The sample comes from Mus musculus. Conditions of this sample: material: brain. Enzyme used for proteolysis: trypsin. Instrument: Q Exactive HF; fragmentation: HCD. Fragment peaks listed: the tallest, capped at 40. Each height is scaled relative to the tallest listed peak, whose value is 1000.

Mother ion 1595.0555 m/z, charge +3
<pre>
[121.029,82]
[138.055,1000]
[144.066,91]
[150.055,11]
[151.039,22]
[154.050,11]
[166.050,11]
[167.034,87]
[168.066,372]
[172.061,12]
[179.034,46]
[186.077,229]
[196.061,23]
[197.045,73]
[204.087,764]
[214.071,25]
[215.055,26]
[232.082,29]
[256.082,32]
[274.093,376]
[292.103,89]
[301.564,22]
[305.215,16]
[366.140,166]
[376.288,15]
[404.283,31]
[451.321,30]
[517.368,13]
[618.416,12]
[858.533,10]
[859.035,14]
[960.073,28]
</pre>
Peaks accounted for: y1 +K(tmtpro) at 451.321, b1 +(tmtpro)-V at 404.283, b2 +L at 517.368, b3 +T at 618.416, a1 at 376.288, ox HexNAc fragment at 138.055, ox HexNAc fragment at 144.066, ox HexNAc-2H2O at 168.066, ox HexNAc-H2O at 186.077, ox HexNAc at 204.087, ox NeuAc-H2O at 274.093, ox NeuAc at 292.103, ox HexHexNAc at 366.140, Y0++ at 858.533, Y1++ at 960.073, tag ion at 305.215, Y0++ M+1 at 859.035
Likeliest peptide: (tmtpro)-VLTLANFTTK(tmtpro) carrying about 3065 Da of N-glycan of unsettled composition, taking the precursor as the M+2 isotope peak
Confidence: fairly high
Neutral mass: 4782.145 Da